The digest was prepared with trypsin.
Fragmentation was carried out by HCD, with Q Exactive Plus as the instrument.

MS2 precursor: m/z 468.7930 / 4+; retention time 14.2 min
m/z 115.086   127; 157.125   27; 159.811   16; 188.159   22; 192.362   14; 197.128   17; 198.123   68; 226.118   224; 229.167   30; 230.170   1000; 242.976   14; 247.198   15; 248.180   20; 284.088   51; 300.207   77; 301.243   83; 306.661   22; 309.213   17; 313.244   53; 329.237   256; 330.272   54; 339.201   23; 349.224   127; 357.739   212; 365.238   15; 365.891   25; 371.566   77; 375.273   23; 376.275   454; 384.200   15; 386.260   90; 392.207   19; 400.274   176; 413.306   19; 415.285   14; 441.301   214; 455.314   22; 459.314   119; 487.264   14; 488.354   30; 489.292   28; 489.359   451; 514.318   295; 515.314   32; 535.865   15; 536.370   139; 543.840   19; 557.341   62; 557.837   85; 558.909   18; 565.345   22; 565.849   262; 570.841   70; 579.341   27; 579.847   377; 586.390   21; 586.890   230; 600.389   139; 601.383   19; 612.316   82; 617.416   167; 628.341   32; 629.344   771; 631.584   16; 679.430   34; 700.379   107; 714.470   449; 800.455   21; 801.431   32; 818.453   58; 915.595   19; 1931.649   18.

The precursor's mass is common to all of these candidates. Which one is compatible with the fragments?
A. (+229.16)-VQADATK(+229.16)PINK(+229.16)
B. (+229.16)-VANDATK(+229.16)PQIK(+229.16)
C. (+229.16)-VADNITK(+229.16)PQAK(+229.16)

(+229.16)-VANDATK(+229.16)PQIK(+229.16) (B). Ion types: b and y; matched: 3 for A, 16 for B and 6 for C.

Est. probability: 99%
Matched peaks: 198.123 -> internal PQ-CO, 226.118 -> internal PQ, 230.170 -> tag ion, 301.243 -> a1+, 309.213 -> y3++, 329.237 -> b1+, 339.201 -> internal PQI, 349.224 -> y4-NH3++, 357.739 -> y4++, 376.275 -> y1+, 400.274 -> b2+, 441.301 -> internal TK(+229.16)-H2O, 455.314 -> internal K(+229.16)P, 459.314 -> internal TK(+229.16), 489.359 -> y2+, 514.318 -> b3+, 515.314 -> y10+++, 536.370 -> y5++, 570.841 -> b7-H2O++, 579.847 -> b7++, 586.890 -> y6++, 600.389 -> y3-NH3+, 612.316 -> b4-NH3+, 617.416 -> y3+, 629.344 -> b4+, 700.379 -> b5+, 714.470 -> y4+, 801.431 -> b6+